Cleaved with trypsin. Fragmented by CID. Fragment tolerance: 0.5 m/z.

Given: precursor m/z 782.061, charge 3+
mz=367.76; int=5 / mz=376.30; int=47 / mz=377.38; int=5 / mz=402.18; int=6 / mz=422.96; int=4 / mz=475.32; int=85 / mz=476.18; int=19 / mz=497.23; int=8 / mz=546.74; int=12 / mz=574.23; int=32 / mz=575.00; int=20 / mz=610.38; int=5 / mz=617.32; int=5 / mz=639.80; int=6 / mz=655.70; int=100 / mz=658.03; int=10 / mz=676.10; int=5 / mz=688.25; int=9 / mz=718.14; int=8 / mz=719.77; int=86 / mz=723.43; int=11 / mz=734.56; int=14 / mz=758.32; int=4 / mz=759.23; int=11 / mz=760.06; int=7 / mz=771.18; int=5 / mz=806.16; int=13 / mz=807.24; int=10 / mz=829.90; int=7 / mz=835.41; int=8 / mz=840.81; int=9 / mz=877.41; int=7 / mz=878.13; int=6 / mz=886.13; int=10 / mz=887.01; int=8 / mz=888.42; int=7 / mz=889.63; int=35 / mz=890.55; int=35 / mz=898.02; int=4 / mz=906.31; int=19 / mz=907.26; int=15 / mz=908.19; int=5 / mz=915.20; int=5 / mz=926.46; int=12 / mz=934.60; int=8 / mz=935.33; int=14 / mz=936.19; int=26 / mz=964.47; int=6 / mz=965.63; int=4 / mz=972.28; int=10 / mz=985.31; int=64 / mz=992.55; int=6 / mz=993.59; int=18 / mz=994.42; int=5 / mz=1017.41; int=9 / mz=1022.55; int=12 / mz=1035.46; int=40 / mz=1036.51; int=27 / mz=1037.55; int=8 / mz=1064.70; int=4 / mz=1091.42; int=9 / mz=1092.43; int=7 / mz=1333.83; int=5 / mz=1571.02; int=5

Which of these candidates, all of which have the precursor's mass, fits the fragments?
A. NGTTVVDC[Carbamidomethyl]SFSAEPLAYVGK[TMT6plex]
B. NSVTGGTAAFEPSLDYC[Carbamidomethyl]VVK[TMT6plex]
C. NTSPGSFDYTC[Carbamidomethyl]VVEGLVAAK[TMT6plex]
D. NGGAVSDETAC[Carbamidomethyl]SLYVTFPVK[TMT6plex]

Answer: B
Ion types: b and y; matched: 6 for A, 16 for B, 5 for C and 4 for D.

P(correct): 0.99
Peaks accounted for:
- y1, 376.30
- y2, 475.32
- y3, 574.23
- y4, 734.56
- y4 2+, 367.76
- y9 2+, 655.70
- y10 2+, 719.77
- y14 2+, 915.20
- y16 2+, 972.28
- y17 2+, 1022.55
- b4, 402.18
- b7, 617.32
- b8, 688.25
- b9, 759.23
- b10, 906.31
- b11, 1035.46
- b13 2+, 610.38
- b16 2+, 806.16
- b17 2+, 886.13
- b18 2+, 935.33
- b19 2+, 985.31
- y15-H2O 2+, 934.60
- b10-H2O, 888.42
- b11-H2O, 1017.41
- b14-H2O 2+, 658.03
- b18-H2O 2+, 926.46
- y1 isotope, 377.38
- y2 isotope, 476.18
- b9 isotope, 760.06
- b11 isotope, 1036.51